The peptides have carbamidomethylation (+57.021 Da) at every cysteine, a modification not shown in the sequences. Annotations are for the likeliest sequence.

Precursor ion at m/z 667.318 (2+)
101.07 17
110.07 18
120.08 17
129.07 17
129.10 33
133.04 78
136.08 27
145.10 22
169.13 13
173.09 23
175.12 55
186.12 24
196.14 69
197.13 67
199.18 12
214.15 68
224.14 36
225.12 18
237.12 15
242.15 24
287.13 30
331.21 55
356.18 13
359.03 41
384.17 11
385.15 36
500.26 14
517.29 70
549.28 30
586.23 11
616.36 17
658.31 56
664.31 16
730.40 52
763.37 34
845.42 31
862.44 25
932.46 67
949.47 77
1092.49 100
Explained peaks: 175.12 (y1 +R), 331.21 (y3 +GV), 517.29 (y4 +W), 616.36 (y5 +V), 730.40 (y6 +N), 845.42 (y7 +D), 932.46 (y8 +S), 1092.49 (y9 +C), 242.15 (b2 +QL), 500.26 (y4-NH3), 224.14 (b2-H2O), 225.12 (b2-NH3), 384.17 (b3-H2O), 385.15 (b3-NH3), 586.23 (b5-H2O), 101.07 (a1), 214.15 (a2), 658.31 (precursor-H2O 2+), 133.04 (immonium C(cam))
Possible peptides: {"QLCSDNVWGVR": "99%"}
Calculated mass: 1332.6245 Da; Intensity explained: 57%; Bond coverage: 8 of 10; Source protein: Serine/threonine-protein phosphatase 4 regulatory subunit 1 (PPP4R1, Q8TF05)

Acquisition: Sample source (organism): Homo sapiens. The sample: run type: fraction series; strain: MHCC97H; material: cells; health: hepatocellular carcinoma; method: Q Exactive, data-dependent LC-MS/MS. Fragmentation was done with HCD.